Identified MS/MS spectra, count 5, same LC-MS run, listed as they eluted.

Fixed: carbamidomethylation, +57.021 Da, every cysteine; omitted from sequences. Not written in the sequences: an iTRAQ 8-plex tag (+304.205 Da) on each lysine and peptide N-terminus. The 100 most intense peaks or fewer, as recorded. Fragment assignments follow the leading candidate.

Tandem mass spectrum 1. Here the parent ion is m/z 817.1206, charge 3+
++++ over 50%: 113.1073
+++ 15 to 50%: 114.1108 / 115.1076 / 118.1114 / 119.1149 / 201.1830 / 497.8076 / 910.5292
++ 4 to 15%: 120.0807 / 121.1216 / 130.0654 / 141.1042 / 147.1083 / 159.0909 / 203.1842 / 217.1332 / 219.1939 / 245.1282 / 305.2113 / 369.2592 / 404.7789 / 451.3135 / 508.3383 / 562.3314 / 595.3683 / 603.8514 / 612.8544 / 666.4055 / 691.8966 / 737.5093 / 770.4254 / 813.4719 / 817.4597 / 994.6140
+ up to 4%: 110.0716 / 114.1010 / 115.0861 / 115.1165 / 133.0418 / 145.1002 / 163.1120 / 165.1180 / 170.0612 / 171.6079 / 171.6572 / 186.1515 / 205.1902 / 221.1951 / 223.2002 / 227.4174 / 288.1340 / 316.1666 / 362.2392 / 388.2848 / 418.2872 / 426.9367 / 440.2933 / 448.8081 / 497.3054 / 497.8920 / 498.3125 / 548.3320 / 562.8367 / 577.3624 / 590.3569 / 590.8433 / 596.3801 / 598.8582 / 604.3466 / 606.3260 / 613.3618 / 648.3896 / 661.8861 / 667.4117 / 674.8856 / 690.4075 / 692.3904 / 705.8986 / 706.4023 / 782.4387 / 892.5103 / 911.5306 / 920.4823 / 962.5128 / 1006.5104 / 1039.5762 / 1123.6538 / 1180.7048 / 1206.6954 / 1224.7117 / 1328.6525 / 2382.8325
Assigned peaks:
451.31  y1+ +K
508.34  y2+ +G
595.37  y3+ +S
666.41  y4+ +A
813.47  y5+ +F
910.53  y6+ +P
1039.58  y7+ +E
737.51  b1+ +K
369.26  b1++
404.78  b2++ +A
440.29  b3++ +A
994.61  b4+ +D
497.81  b4++
1123.65  b5+ +E
562.33  b5++
1224.71  b6+ +T
612.85  b6++
705.90  b7++ +W
770.43  b8++ +E
577.36  y3-H2O+
648.39  y4-H2O+
892.51  y6-H2O+
1206.70  b6-H2O+
603.85  b6-H2O++
962.51  b12-H2O++
217.13  internal-PF-CO
245.13  internal-PF
288.13  internal-TW
316.17  internal-PFA
159.09  immonium W
305.21  intact tag
113.11  reporter
114.10  reporter
114.11  reporter
115.11  reporter
115.12  reporter
118.11  reporter
119.11  reporter
121.12  reporter
498.31  b4++ isotope
562.84  b5++ isotope
613.36  b6++ isotope
667.41  y4+ isotope
706.40  b7++ isotope
911.53  y6+ isotope
Candidate: KAADETWEPFASGK (prob. 99%)

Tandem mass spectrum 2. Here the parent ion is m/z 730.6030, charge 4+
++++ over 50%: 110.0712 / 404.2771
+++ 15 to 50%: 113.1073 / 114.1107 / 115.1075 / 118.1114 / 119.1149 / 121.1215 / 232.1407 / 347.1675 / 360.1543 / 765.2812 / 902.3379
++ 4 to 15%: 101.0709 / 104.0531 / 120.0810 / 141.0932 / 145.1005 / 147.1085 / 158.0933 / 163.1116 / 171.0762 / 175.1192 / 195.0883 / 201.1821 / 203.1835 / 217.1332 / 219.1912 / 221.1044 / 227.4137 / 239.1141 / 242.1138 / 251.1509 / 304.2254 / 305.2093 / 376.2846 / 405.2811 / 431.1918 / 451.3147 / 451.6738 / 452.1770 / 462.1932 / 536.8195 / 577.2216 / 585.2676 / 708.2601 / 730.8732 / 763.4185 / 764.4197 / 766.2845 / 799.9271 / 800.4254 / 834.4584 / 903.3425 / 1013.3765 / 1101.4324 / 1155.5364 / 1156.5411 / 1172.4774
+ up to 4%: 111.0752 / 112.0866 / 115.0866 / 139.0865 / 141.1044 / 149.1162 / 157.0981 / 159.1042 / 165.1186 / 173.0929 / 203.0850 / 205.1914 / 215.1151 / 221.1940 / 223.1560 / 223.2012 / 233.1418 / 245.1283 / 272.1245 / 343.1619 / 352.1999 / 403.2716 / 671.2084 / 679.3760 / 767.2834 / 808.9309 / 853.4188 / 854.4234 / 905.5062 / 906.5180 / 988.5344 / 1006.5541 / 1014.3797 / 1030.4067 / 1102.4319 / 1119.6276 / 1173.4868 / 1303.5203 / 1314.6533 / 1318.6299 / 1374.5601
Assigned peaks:
175.12  y1+ +R
232.14  y2+ +G
347.17  y3+ +D
462.19  y4+ +D
577.22  y5+ +D
708.26  y6+ +M
765.28  y7+ +G
902.34  y8+ +H
451.67  y8++
1030.41  y9+ +Q
1101.43  y10+ +A
1172.48  y11+ +A
1303.52  y12+ +M
1374.56  y13+ +A
404.28  b1+ +V
763.42  b4+ +PFD
834.46  b5+ +A
905.51  b6+ +A
1006.55  b7+ +T
1119.63  b8+ +L
679.38  b10++ +HT
808.93  b13++ +STA
158.09  y1-NH3+
215.12  y2-NH3+
1013.38  y9-NH3+
988.53  b7-H2O+
799.93  b13-H2O++
376.28  a1+
173.09  internal-AT
195.09  internal-HG
203.09  internal-AM
217.13  internal-PF-CO
221.10  internal-HT-H2O
223.16  internal-LH-CO
239.11  internal-HT
245.13  internal-PF
251.15  internal-LH
352.20  internal-TLH
360.15  internal-PFD
431.19  internal-PFDA
101.07  immonium Q
104.05  immonium M
110.07  immonium H
112.09  immonium R-NH3
113.11  reporter
114.11  reporter
115.11  reporter
118.11  reporter
119.11  reporter
121.12  reporter
111.08  immonium H isotope
233.14  y2+ isotope
405.28  b1+ isotope
452.18  y8++ isotope
764.42  b4+ isotope
766.28  y7+ isotope
767.28  y7+ 2nd isotope
800.43  b13-H2O++ isotope
903.34  y8+ isotope
1014.38  y9-NH3+ isotope
1102.43  y10+ isotope
1173.49  y11+ isotope
Candidate: VPFDAATLHTSTAMAAQHGMDDDGR (prob. 90%)

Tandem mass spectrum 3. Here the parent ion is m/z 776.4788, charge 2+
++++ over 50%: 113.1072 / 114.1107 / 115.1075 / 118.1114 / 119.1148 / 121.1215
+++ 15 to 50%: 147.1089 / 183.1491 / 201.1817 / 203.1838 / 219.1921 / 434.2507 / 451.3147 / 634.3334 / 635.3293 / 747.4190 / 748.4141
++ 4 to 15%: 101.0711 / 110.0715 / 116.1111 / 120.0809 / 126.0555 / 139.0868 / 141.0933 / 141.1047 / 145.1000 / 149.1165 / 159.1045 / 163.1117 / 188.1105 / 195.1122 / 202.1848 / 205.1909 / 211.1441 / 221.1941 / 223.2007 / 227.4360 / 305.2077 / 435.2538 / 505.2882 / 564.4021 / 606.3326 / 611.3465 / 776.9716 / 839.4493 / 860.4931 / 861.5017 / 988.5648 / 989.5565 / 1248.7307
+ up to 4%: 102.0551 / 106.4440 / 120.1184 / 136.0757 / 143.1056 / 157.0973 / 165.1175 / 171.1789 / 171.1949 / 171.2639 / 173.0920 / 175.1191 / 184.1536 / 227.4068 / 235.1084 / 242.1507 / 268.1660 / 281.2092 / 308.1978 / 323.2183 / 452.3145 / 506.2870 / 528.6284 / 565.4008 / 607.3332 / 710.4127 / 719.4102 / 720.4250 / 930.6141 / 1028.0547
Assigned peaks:
451.31  y1+ +K
564.40  y2+ +L
434.25  b1+ +E
505.29  b2+ +A
634.33  b3+ +E
747.42  b4+ +L
860.49  b5+ +L
988.56  b6+ +Q
606.33  a3+
101.07  immonium Q
102.06  immonium E
113.11  reporter
114.11  reporter
115.11  reporter
116.11  reporter
118.11  reporter
119.11  reporter
120.12  reporter
121.12  reporter
435.25  b1+ isotope
452.31  y1+ isotope
506.29  b2+ isotope
565.40  y2+ isotope
607.33  a3+ isotope
Candidate: EAELLQLK (prob. 98%)

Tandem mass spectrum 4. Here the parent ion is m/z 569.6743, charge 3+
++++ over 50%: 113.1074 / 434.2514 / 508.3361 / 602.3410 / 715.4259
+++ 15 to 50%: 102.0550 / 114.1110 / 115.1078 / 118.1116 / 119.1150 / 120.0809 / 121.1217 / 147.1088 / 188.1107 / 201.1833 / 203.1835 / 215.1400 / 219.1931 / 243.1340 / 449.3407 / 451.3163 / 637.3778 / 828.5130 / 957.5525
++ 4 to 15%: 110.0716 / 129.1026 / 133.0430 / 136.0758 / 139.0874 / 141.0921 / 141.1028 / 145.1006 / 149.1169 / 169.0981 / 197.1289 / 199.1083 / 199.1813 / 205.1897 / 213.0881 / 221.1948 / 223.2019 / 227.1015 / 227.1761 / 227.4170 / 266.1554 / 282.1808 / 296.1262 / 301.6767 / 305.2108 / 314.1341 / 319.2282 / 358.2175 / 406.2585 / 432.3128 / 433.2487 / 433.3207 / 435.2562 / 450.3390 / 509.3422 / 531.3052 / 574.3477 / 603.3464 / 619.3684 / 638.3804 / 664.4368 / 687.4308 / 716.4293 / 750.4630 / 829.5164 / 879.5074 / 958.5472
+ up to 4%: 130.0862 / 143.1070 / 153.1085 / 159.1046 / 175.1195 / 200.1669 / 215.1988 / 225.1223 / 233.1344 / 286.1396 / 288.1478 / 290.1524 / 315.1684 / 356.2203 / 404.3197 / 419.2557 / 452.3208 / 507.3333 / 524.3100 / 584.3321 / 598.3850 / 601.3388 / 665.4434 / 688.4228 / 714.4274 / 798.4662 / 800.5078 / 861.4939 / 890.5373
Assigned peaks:
451.32  y1+ +K
508.34  y2+ +G
637.38  y3+ +E
750.46  y4+ +L
879.51  y5+ +E
434.25  b1+ +E
531.31  b2+ +P
602.34  b3+ +A
715.43  b4+ +L
828.51  b5+ +L
957.55  b6+ +E
619.37  y3-H2O+
861.49  y5-H2O+
584.33  b3-H2O+
406.26  a1+
574.35  a3+
687.43  a4+
141.10  internal-PA-CO
169.10  internal-PA
199.18  internal-LL-CO
215.14  internal-LE-CO
225.12  internal-LE-H2O
227.18  internal-LL
243.13  internal-LE
282.18  internal-PAL
102.06  immonium E
305.21  intact tag
113.11  reporter
114.11  reporter
115.11  reporter
118.11  reporter
119.12  reporter
121.12  reporter
435.26  b1+ isotope
452.32  y1+ isotope
509.34  y2+ isotope
603.35  b3+ isotope
638.38  y3+ isotope
716.43  b4+ isotope
829.52  b5+ isotope
958.55  b6+ isotope
Candidate: EPALLELEGK (prob. 99%)

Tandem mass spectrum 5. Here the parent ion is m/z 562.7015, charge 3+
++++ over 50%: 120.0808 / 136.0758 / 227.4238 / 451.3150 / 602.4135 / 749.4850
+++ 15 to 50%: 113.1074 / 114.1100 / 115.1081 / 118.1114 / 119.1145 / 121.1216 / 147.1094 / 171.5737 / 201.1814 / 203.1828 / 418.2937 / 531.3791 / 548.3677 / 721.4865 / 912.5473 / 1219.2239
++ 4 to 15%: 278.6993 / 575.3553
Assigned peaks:
451.32  y1+ +K
548.37  y2+ +P
418.29  b1+ +I
531.38  b2+ +L
602.41  b3+ +A
749.49  b4+ +F
912.55  b5+ +Y
721.49  a4+
136.08  immonium Y
113.11  reporter
114.11  reporter
115.11  reporter
118.11  reporter
119.11  reporter
121.12  reporter
Candidate: ILAFYLLPK (prob. 90%)

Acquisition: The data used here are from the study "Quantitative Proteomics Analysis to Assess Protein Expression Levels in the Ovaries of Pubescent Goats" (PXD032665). The sample under study is from Capra hircus. Sample conditions: strain: Anhui white goat; material: ovary; itraq mix: prepubertal and pubertal ovaries. Digestion was done with trypsin. The mass spectrometer was Q Exactive HF.